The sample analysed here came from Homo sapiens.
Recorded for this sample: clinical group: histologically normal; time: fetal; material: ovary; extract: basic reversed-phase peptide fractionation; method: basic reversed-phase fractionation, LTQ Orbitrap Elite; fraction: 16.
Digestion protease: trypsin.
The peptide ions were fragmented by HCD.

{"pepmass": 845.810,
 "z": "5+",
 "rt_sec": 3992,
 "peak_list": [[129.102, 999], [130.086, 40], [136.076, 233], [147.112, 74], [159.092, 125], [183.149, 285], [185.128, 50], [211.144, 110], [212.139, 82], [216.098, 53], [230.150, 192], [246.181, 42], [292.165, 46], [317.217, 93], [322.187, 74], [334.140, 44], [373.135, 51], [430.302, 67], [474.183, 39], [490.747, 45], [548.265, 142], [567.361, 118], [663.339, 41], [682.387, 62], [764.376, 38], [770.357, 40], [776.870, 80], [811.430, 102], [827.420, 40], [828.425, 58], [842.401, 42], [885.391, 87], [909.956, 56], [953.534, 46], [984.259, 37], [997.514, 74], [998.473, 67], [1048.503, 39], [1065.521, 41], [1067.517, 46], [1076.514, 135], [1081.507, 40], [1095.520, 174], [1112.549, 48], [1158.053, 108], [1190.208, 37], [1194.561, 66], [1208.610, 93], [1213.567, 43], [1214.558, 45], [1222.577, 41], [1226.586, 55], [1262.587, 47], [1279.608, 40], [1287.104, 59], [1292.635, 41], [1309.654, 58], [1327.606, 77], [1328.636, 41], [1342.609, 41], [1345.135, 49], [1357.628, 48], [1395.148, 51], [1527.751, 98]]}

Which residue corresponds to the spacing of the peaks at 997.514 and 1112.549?
The spacing of 115.035 matches aspartate (D), whose residue mass is 115.027.

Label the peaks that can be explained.
- 129.102: y1-H2O
- 130.086: y1-NH3
- 136.076: immonium Y
- 147.112: y1
- 159.092: immonium W
- 183.149: internal PI-CO
- 185.128: internal LA
- 211.144: internal PI
- 212.139: b2-H2O
- 216.098: internal TN
- 230.150: b2
- 246.181: y2
- 292.165: internal YK
- 317.217: y3
- 334.140: internal GEF
- 373.135: internal NEE
- 430.302: y4
- 474.183: internal TNEE
- 490.747: y8-NH3^2+
- 548.265: y9-NH3^2+
- 567.361: y5
- 682.387: y6
- 764.376: y13^2+
- 811.430: y7
- 828.425: y14^2+
- 842.401: p-NH3^5+
- 909.956: y15^2+
- 997.514: y8
- 1067.517: y18-H2O^2+
- 1076.514: y18^2+
- 1095.520: y9-NH3
- 1112.549: y9
- 1158.053: y19^2+
- 1213.567: y20-H2O^2+
- 1222.577: y20^2+
- 1226.586: y10
- 1262.587: y31^3+
- 1287.104: y21^2+
- 1527.751: y13

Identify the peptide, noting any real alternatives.
TKPIWTRNPDDITNEEYGEFYKSLTNDWEDHLAVK [almost certain, 99%]
Probably co-isolated: ILDKSLPADILYEDQQC[Carbamidomethyl]LVFR/3 at m/z 846.11, with y2 322.187, b9 953.534, y8 1065.521, y9 1194.561, y10 1357.628